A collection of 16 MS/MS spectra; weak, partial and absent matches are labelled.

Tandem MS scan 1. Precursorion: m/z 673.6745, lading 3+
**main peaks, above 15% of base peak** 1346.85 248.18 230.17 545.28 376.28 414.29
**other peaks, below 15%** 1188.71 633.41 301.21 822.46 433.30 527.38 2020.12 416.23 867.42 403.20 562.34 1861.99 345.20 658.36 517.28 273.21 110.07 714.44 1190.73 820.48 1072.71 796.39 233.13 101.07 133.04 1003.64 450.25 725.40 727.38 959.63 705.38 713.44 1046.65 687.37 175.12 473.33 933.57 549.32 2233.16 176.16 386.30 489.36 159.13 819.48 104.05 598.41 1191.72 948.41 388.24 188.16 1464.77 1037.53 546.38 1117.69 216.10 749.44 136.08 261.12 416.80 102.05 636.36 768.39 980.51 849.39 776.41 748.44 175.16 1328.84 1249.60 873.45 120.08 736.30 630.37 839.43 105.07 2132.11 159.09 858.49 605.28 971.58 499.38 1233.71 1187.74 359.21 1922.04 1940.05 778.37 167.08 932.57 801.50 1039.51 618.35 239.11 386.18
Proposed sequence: [TMT6plex]-GYVSC[Carbamidomethyl]ALGC[Carbamidomethyl]PYEGK[TMT6plex]
Posterior probability: 90%
Modifications: a TMT 6/10/11-plex tag on the N-terminus, carbamidomethylation on C5, carbamidomethylation on C9 and a TMT 6/10/11-plex tag on K14
Elemental formula: C83[13C]8H141N19[15N]2O26S2
Monoisotopic mass: 2018.0007 Da
Error: +0.5 ppm
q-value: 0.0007
Annotation:
102.05,imm. E
133.04,imm. C(cam)
136.08,imm. Y
230.17,cleaved tag
376.28,y1+
433.30,y2+
450.25,b2+
549.32,b3+
562.34,y3+
618.35,b4-H2O+
636.36,b4+
725.40,y4+
768.39,a5+
778.37,b5-H2O+
796.39,b5+
822.46,y5+
839.43,a6+
867.42,b6+
980.51,b7+
1037.53,b8+
1039.51,y7+

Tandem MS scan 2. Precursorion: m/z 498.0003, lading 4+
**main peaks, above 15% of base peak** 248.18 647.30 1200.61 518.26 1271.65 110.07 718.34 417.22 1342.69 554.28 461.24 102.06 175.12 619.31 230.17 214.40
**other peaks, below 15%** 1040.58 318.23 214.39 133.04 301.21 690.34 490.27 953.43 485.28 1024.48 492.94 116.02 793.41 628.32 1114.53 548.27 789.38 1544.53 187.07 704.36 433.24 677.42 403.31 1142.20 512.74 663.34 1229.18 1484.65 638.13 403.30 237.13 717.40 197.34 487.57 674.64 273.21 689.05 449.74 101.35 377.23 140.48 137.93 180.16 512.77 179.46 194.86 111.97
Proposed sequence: [TMT6plex]-VREGAGGSPC[Carbamidomethyl]ASSQPGSR
Posterior probability: 60%
Other candidates: another sequence or form, 40%
Annotation:
102.06,imm. E
133.04,imm. C(cam)
175.12,y1+
230.17,cleaved tag
718.34,y7+
789.38,y8+
1040.58,b9+
1200.61,b10+
1271.65,b11+

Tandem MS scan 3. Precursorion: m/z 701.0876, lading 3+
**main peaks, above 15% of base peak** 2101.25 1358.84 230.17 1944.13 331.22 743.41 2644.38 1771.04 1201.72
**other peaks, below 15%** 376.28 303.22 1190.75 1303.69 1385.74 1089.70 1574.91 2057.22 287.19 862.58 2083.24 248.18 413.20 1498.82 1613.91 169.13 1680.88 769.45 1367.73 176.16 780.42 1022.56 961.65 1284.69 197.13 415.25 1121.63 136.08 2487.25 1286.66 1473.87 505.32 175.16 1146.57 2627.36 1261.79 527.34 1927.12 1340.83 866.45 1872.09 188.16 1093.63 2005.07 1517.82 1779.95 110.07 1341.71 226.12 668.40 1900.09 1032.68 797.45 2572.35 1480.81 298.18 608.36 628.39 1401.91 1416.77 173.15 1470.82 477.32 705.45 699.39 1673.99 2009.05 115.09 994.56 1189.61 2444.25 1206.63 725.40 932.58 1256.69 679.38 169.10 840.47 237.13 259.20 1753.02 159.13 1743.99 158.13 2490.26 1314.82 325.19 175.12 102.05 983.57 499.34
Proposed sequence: [TMT6plex]-TPVTDPATGAVK[TMT6plex]EK[TMT6plex]
Posterior probability: 99%
Modifications: a TMT 6/10/11-plex tag on the N-terminus, a TMT 6/10/11-plex tag on K12 and a TMT 6/10/11-plex tag on K14
Elemental formula: C85[13C]12H164N19[15N]3O28
Monoisotopic mass: 2100.2399 Da
Error: +0.5 ppm
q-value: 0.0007
Annotation:
102.05,imm. E
230.17,cleaved tag
298.18,int PVT
303.22,a1+
331.22,b1+
376.28,y1+
413.20,int PVTD
499.34,a3+
505.32,y2+
527.34,b3+
628.39,b4+
725.40,b5-H2O+
743.41,b5+
840.47,b6+
862.58,y3+
961.65,y4+
1032.68,y5+
1089.70,y6+
1190.75,y7+
1261.79,y8+
1340.83,y9-H2O+
1358.84,y9+
1473.87,y10+
1574.91,y11+
1673.99,y12+
1753.02,y13-H2O+
1771.04,y13+
2101.25,parent+

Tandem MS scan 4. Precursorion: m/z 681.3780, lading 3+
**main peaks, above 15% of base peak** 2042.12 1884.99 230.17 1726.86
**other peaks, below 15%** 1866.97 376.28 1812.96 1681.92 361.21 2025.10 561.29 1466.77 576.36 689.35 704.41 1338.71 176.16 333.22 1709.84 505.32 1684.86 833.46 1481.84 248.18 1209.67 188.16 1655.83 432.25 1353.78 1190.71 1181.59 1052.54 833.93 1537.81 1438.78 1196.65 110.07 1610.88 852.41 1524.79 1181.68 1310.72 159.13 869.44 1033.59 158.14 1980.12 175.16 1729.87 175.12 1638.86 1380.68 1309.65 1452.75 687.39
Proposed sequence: [TMT6plex]-MAEQYK[TMT6plex]EQAEK[TMT6plex]
Posterior probability: 99%
Modifications: a TMT 6/10/11-plex tag on the N-terminus, a TMT 6/10/11-plex tag on K6 and a TMT 6/10/11-plex tag on K11
Elemental formula: C81[13C]12H151N18[15N]3O27S
Monoisotopic mass: 2041.1123 Da
Error: -0.0 ppm
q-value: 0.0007
Annotation:
230.17,cleaved tag
333.22,a1+
361.21,b1+
376.28,y1+
432.25,b2+
505.32,y2+
561.29,b3+
576.36,y3+
687.39,y4-NH3+
689.35,b4+
704.41,y4+
833.46,y5+
833.93,b10++
852.41,b5+
1181.68,a6+
1190.71,y6+
1209.67,b6+
1310.72,a7+
1338.71,b7+
1353.78,y7+
1438.78,a8+
1466.77,b8+
1481.84,y8+
1537.81,b9+
1610.88,y9+
1681.92,y10+
2042.12,parent+

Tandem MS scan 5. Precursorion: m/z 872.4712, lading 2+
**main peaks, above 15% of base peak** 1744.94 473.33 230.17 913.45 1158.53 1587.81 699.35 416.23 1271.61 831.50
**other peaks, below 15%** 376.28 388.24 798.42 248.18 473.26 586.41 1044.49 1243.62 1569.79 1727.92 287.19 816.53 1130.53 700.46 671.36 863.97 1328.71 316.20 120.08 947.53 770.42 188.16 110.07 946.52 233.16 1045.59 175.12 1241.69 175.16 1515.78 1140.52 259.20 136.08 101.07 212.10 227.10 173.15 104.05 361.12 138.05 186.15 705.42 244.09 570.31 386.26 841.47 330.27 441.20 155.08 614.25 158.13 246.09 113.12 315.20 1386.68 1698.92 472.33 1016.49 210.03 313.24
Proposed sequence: [TMT6plex]-GEGPEVDMNLPK[TMT6plex]
Posterior probability: 99%
Modifications: a TMT 6/10/11-plex tag on the N-terminus and a TMT 6/10/11-plex tag on K12
Elemental formula: C70[13C]8H128N16[15N]2O24S
Monoisotopic mass: 1742.9279 Da
Error: -0.0 ppm
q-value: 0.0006
Annotation:
104.05,imm. M
155.08,int GP
227.10,int PE
230.17,cleaved tag
246.09,int MN
259.20,a1+
287.19,b1+
361.12,int DMN
376.28,y1+
388.24,a2+
416.23,b2+
441.20,int PEVD
473.26,b3+
473.33,y2+
570.31,b4+
586.41,y3+
671.36,a5+
699.35,b5+
700.46,y4+
770.42,a6+
798.42,b6+
831.50,y5+
913.45,b7+
946.52,y6+
947.53,y6+ 13C
1016.49,a8+
1044.49,b8+
1045.59,y7+
1130.53,a9+
1140.52,b9-H2O+
1158.53,b9+
1243.62,a10+
1271.61,b10+
1328.71,y10+

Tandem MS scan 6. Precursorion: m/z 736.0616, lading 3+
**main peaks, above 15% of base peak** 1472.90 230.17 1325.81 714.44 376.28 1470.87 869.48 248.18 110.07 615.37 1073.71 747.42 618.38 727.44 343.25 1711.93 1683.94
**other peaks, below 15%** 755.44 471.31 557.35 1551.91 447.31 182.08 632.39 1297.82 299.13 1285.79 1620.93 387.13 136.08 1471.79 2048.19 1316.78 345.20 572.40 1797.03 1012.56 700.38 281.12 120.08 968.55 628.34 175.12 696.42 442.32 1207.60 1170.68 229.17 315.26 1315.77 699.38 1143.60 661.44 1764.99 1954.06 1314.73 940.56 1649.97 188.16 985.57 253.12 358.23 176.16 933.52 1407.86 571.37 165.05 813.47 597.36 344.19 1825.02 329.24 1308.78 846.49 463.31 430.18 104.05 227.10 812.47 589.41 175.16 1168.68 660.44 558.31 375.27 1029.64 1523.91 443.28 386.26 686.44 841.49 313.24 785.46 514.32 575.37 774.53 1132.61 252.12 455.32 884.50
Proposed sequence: [TMT6plex]-VNATVPSNMMSVNGQAK[TMT6plex]
Posterior probability: 90%
Modifications: a TMT 6/10/11-plex tag on the N-terminus and a TMT 6/10/11-plex tag on K17
Elemental formula: C87[13C]8H162N24[15N]2O29S2
Monoisotopic mass: 2205.1652 Da
Error: -1.0 ppm
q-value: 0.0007
Annotation:
104.05,imm. M
230.17,cleaved tag
329.24,b1+
376.28,y1+
443.28,b2+
447.31,y2+
514.32,b3+
575.37,y3+
597.36,b4-H2O+
615.37,b4+
632.39,y4+
686.44,a5+
696.42,b5-H2O+
714.44,b5+
1012.56,b8+
1143.60,b9+

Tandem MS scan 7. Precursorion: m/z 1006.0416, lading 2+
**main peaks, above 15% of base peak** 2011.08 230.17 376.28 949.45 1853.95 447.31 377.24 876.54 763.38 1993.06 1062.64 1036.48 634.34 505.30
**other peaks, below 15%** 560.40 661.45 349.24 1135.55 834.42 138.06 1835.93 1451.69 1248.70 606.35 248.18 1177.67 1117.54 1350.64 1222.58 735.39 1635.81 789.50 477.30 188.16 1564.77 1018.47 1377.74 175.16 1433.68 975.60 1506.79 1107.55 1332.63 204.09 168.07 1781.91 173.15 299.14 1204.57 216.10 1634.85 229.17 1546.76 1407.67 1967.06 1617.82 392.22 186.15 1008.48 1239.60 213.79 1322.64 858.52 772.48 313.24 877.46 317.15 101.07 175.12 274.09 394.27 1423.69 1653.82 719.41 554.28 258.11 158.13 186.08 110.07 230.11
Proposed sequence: [TMT6plex]-FQEEADSVSQTLAK[TMT6plex]
Posterior probability: 99%
Modifications: a TMT 6/10/11-plex tag on the N-terminus and a TMT 6/10/11-plex tag on K14
Elemental formula: C82[13C]8H145N19[15N]2O30
Monoisotopic mass: 2010.0675 Da
Error: +0.6 ppm
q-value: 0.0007
Annotation:
101.07,imm. Q
216.10,int SQ
230.11,int QT
230.17,cleaved tag
258.11,int QE
299.14,int SQT-H2O
317.15,int SQT
349.24,a1+
376.28,y1+
377.24,b1+
447.31,y2+
477.30,a2+
505.30,b2+
560.40,y3+
606.35,a3+
634.34,b3+
661.45,y4+
735.39,a4+
763.38,b4+
772.48,y5-NH3+
789.50,y5+
834.42,b5+
858.52,y6-H2O+
876.54,y6+
949.45,b6+
975.60,y7+
1008.48,a7+
1018.47,b7-H2O+
1036.48,b7+
1062.64,y8+
1107.55,a8+
1117.54,b8-H2O+
1135.55,b8+
1177.67,y9+
1204.57,b9-H2O+
1222.58,b9+
1248.70,y10+
1322.64,a10+
1332.63,b10-H2O+
1350.64,b10+
1377.74,y11+
1423.69,a11+
1433.68,b11-H2O+
1451.69,b11+
1506.79,y12+
1546.76,b12-H2O+
1564.77,b12+
1634.85,y13+
1635.81,b13+
2011.08,parent+

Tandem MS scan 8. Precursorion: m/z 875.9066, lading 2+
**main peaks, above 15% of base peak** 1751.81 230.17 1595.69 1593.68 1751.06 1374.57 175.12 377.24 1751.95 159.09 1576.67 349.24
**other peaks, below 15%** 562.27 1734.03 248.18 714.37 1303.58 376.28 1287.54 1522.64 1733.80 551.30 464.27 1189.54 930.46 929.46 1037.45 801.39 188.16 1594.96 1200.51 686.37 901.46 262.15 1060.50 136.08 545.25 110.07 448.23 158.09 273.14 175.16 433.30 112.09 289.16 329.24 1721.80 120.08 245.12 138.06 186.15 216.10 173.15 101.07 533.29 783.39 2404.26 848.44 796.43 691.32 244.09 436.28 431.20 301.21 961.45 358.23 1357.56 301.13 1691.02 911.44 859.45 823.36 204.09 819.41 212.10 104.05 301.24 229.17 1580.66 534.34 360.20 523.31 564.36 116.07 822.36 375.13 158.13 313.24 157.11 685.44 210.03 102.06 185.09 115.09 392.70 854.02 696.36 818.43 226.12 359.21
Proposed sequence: [TMT6plex]-FSSYSQMENWSR
Posterior probability: 99%
Modifications: a TMT 6/10/11-plex tag on the N-terminus
Elemental formula: C74[13C]4H112N19[15N]O24S
Monoisotopic mass: 1749.7984 Da
Error: +0.2 ppm
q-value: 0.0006
Annotation:
101.07,imm. Q
102.06,imm. E
104.05,imm. M
112.09,imm. R-NH3
120.08,imm. F
136.08,imm. Y
157.11,y1-H2O+
158.09,y1-NH3+
159.09,imm. W
175.12,y1+
230.17,cleaved tag
245.12,y2-NH3+
262.15,y2+
349.24,a1+
375.13,int MEN
377.24,b1+
431.20,y3-NH3+
436.28,a2+
448.23,y3+
464.27,b2+
523.31,a3+
533.29,b3-H2O+
545.25,y4-NH3+
551.30,b3+
562.27,y4+
686.37,a4+
691.32,y5+
696.36,b4-H2O+
714.37,b4+
783.39,b5-H2O+
801.39,b5+
822.36,y6+
901.46,a6+
911.44,b6-H2O+
929.46,b6+
930.46,b6+ 13C
1037.45,y8+
1060.50,b7+
1189.54,b8+
1200.51,y9+
1287.54,y10+
1303.58,b9+
1374.57,y11+

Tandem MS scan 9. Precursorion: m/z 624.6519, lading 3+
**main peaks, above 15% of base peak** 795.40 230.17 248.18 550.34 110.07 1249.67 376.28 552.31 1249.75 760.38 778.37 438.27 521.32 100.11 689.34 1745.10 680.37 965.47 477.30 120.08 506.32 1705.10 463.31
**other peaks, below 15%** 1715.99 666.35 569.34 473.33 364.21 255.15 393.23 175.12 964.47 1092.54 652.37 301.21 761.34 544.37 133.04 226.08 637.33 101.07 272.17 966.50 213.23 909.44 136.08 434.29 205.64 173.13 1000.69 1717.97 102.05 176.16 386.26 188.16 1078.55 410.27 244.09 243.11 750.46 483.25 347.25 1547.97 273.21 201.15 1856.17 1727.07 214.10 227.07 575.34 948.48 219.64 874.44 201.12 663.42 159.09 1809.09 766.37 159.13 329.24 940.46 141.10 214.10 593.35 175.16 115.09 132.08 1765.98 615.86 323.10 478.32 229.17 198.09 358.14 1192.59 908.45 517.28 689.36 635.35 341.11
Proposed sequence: [TMT6plex]-AHNQDLGFAGSC[Carbamidomethyl]LPR
Posterior probability: 99%
Modifications: a TMT 6/10/11-plex tag on the N-terminus and carbamidomethylation on C12
Elemental formula: C77[13C]4H127N24[15N]O24S
Monoisotopic mass: 1870.9311 Da
Error: +1.5 ppm
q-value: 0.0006
Annotation:
101.07,imm. Q
110.07,imm. H
120.08,imm. F
133.04,imm. C(cam)
175.12,y1+
219.64,b2++
230.17,cleaved tag
255.15,y2-NH3+
272.17,y2+
273.21,a1+
301.21,b1+
358.14,int NQD
410.27,a2+
438.27,b2+
483.25,b7++
552.31,b3+
652.37,a4+
680.37,b4+
689.34,y6+
760.38,y7+
778.37,b5-NH3+
795.40,b5+
948.48,b7-NH3+
964.47,y9+
1192.59,y11+

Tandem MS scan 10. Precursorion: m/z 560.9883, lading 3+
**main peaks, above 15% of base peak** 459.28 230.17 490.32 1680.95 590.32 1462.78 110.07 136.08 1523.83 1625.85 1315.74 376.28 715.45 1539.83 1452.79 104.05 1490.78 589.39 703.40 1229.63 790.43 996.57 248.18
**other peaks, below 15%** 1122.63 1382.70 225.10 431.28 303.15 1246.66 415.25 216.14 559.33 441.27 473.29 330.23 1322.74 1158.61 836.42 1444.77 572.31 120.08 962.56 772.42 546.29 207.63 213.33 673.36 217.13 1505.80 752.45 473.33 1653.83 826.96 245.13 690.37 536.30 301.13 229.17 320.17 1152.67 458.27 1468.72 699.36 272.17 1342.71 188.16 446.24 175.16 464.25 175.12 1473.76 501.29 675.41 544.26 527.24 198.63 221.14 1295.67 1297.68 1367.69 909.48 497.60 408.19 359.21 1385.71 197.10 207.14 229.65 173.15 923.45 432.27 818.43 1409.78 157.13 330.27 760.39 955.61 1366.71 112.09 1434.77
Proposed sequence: [TMT6plex]-ESLMQFSK[TMT6plex]PR
Posterior probability: 90%
Modifications: a TMT 6/10/11-plex tag on the N-terminus and a TMT 6/10/11-plex tag on K8
Elemental formula: C69[13C]8H127N17[15N]2O20S
Monoisotopic mass: 1679.9435 Da
Error: -0.2 ppm
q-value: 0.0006
Annotation:
104.05,imm. M
112.09,imm. R-NH3
120.08,imm. F
175.12,y1+
230.17,cleaved tag
272.17,y2+
359.21,b1+
432.27,y5++
446.24,b2+
559.33,b3+
690.37,b4+
790.43,a5+
818.43,b5+
1122.63,y7+
1322.74,y9+
1409.78,b8+
1680.95,parent+

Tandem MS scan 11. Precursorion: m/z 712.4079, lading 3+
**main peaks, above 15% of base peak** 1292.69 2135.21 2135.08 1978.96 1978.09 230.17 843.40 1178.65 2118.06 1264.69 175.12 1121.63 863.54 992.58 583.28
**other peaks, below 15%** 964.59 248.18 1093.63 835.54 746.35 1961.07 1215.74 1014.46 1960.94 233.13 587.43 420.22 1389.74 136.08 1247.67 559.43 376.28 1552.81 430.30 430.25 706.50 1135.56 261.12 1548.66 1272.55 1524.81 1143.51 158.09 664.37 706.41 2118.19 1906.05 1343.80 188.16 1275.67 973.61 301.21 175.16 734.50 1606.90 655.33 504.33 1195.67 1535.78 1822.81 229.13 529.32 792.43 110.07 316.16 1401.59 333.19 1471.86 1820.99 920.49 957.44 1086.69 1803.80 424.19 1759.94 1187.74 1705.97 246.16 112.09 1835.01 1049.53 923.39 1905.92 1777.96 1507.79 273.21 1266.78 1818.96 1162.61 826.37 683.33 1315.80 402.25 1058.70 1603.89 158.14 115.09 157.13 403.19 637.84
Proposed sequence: [TMT6plex]-AEVSK[TMT6plex]LEQQC[Carbamidomethyl]QK[TMT6plex]
Posterior probability: 90%
Modifications: a TMT 6/10/11-plex tag on the N-terminus, a TMT 6/10/11-plex tag on K5, carbamidomethylation on C10 and a TMT 6/10/11-plex tag on K12
Elemental formula: C83[13C]12H162N21[15N]3O28S
Monoisotopic mass: 2134.2025 Da
Error: -0.3 ppm
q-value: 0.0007
Annotation:
230.17,cleaved tag
273.21,a1+
301.21,b1+
376.28,y1+
402.25,a2+
430.25,b2+
504.33,y2+
529.32,b3+
664.37,y3+
706.41,parent-H2O+++
792.43,y4+
920.49,y5+
973.61,b5+
1049.53,y6+
1058.70,a6+
1086.69,b6+
1162.61,y7+
1187.74,a7+
1215.74,b7+
1315.80,a8+
1343.80,b8+
1471.86,b9+
1606.90,y9+
1705.97,y10+
1759.94,b11+
1835.01,y11+
2135.21,parent+

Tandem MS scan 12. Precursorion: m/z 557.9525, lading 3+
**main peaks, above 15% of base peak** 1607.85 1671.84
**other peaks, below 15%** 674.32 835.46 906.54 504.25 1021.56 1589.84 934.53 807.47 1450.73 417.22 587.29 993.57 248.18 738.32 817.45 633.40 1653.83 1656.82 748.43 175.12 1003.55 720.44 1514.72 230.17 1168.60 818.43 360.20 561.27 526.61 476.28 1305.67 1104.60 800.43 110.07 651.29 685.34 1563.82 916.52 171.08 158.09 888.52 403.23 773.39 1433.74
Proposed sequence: [TMT6plex]-RGAFSSVSM[Oxidation]SGGAGR
Posterior probability: 99%
Modifications: a TMT 6/10/11-plex tag on the N-terminus and oxidation on M9
Elemental formula: C65[13C]4H115N22[15N]O23S
Monoisotopic mass: 1670.8361 Da
Error: -0.3 ppm
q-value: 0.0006
Annotation:
158.09,y1-NH3+
175.12,y1+
230.17,cleaved tag
360.20,y4+
417.22,y5+
504.25,y6+
587.29,y7-CH4SO+
651.29,y7+
674.32,y8-CH4SO+
685.34,b12++
720.44,a5+
738.32,y8+
748.43,b5+
773.39,y9-CH4SO+
807.47,a6+
817.45,b6-H2O+
818.43,b6-NH3+
835.46,b6+
906.54,a7+
916.52,b7-H2O+
934.53,b7+
993.57,a8+
1003.55,b8-H2O+
1021.56,b8+
1104.60,b9-CH4SO+
1168.60,b9+
1305.67,b12-CH4SO+
1433.74,b14-CH4SO+
1671.84,parent+

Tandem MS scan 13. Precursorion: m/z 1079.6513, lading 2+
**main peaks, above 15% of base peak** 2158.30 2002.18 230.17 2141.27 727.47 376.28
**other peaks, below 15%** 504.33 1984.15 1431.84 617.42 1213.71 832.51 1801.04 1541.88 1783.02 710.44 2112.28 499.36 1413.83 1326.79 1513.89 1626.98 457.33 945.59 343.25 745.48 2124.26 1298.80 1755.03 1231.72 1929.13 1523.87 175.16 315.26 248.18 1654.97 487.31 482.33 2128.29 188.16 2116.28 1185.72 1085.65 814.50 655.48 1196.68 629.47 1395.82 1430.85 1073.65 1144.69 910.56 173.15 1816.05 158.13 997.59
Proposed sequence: [TMT6plex]-IRIDSLSAQLSQLQK[TMT6plex]
Posterior probability: 99%
Modifications: a TMT 6/10/11-plex tag on the N-terminus and a TMT 6/10/11-plex tag on K15
Elemental formula: C89[13C]8H170N24[15N]2O28
Monoisotopic mass: 2157.2887 Da
Error: -0.3 ppm
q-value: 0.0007
Annotation:
230.17,cleaved tag
315.26,a1+
343.25,b1+
376.28,y1+
482.33,b2-NH3+
487.31,y2-NH3+
499.36,b2+
504.33,y2+
617.42,y3+
710.44,b4-NH3+
727.47,b4+
745.48,y4+
814.50,b5+
832.51,y5+
910.56,b6-NH3+
945.59,y6+
997.59,b7-NH3+
1073.65,y7+
1085.65,b8+
1144.69,y8+
1185.72,a9+
1196.68,b9-NH3+
1213.71,b9+
1231.72,y9+
1298.80,a10+
1326.79,b10+
1395.82,b11-H2O+
1413.83,b11+
1431.84,y11+
1513.89,a12+
1523.87,b12-H2O+
1541.88,b12+
1626.98,a13+
1654.97,b13+
1755.03,a14+
1783.02,b14+
1816.05,y14+
2158.30,parent+

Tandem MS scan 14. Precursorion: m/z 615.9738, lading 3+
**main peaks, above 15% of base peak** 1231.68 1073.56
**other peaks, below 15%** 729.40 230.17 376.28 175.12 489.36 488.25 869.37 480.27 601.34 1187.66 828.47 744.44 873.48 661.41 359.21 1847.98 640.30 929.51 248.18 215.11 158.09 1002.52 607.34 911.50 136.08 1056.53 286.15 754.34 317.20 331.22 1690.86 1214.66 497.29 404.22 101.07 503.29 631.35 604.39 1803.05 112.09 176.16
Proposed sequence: [TMT6plex]-SYC[Carbamidomethyl]NDQSTGDIK[TMT6plex]
Posterior probability: 90%
Modifications: a TMT 6/10/11-plex tag on the N-terminus, carbamidomethylation on C3 and a TMT 6/10/11-plex tag on K12
Elemental formula: C71[13C]8H126N18[15N]2O28S
Monoisotopic mass: 1844.8980 Da
Error: +0.8 ppm
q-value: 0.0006
Annotation:
101.07,imm. Q
136.08,imm. Y
230.17,cleaved tag
317.20,b1+
376.28,y1+
480.27,b2+
489.36,y2+
604.39,y3+
640.30,b3+
661.41,y4+
754.34,b4+
869.37,b5+

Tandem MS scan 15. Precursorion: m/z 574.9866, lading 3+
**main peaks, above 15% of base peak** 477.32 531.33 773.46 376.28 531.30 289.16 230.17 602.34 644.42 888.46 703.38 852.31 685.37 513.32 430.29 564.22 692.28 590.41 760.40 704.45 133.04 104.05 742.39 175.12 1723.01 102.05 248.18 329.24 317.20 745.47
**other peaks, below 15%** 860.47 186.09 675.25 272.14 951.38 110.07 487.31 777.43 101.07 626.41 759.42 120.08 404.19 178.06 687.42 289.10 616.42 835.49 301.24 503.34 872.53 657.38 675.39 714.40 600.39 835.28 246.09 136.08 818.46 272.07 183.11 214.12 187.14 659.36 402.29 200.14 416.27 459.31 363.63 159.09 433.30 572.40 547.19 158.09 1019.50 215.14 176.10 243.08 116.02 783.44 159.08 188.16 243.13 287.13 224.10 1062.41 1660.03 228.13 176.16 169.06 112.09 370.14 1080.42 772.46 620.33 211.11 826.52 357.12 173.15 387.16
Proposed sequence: [TMT6plex]-VSDATGQMNLTK[TMT6plex]
Posterior probability: 99%
Modifications: a TMT 6/10/11-plex tag on the N-terminus and a TMT 6/10/11-plex tag on K12
Elemental formula: C67[13C]8H129N17[15N]2O24S
Monoisotopic mass: 1721.9388 Da
Error: -0.5 ppm
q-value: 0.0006
Annotation:
101.07,imm. Q
104.05,imm. M
230.17,cleaved tag
287.13,int TGQ
301.24,a1+
329.24,b1+
376.28,y1+
416.27,b2+
459.31,y2-H2O+
477.32,y2+
531.30,b3+
572.40,y3-H2O+
590.41,y3+
602.34,b4+
675.39,a5+
685.37,b5-H2O+
687.42,y4-NH3+
703.38,b5+
704.45,y4+
742.39,b6-H2O+
760.40,b6+
818.46,y5-NH3+
835.49,y5+
860.47,a7+
888.46,b7+
1019.50,b8+

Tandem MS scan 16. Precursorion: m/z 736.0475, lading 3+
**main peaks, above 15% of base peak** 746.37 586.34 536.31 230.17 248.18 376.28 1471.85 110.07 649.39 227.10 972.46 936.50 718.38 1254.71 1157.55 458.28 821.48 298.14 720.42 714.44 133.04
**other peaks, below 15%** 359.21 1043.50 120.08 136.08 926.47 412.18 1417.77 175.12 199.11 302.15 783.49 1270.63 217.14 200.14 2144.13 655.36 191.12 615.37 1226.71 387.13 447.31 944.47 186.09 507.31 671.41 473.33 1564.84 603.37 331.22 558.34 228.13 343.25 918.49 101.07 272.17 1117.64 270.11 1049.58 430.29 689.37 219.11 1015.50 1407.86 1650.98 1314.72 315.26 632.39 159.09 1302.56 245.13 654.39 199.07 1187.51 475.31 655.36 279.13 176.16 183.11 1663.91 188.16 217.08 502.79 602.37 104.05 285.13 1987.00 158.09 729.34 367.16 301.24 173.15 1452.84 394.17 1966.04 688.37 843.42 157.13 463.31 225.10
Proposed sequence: [TMT6plex]-EVQC[Carbamidomethyl]PEANIDTALC[Carbamidomethyl]K[TMT6plex]
Posterior probability: 99%
Modifications: a TMT 6/10/11-plex tag on the N-terminus, carbamidomethylation on C4, carbamidomethylation on C14 and a TMT 6/10/11-plex tag on K15
Elemental formula: C87[13C]8H158N22[15N]2O31S2
Monoisotopic mass: 2205.1175 Da
Error: +1.4 ppm
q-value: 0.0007
Annotation:
101.07,imm. Q
133.04,imm. C(cam)
158.09,int AN-CO
186.09,int AN
199.07,int DT-H2O
199.11,int PE-CO
200.14,int VQ-CO
217.08,int DT
227.10,int PE
228.13,int VQ
230.17,cleaved tag
298.14,int PEA
331.22,a1+
359.21,b1+
376.28,y1+
387.13,int C[Carbamidomethyl]PE
412.18,int PEAN
430.29,a2+
458.28,b2+
536.31,y2+
558.34,a3+
586.34,b3+
649.39,y3+
718.38,a4+
720.42,y4+
729.34,b4-NH3+
746.37,b4+
821.48,y5+
843.42,b5+
918.49,y6-H2O+
936.50,y6+
944.47,a6+
972.46,b6+
1015.50,a7+
1043.50,b7+
1157.55,b8+
1270.63,b9+

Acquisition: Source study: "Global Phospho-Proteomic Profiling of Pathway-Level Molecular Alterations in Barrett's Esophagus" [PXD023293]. Taxon: Homo sapiens. enzyme=trypsin. What were the spectra measured on? Q Exactive HF-X. Charge deconvolution was applied to those fragments whose charge was readable.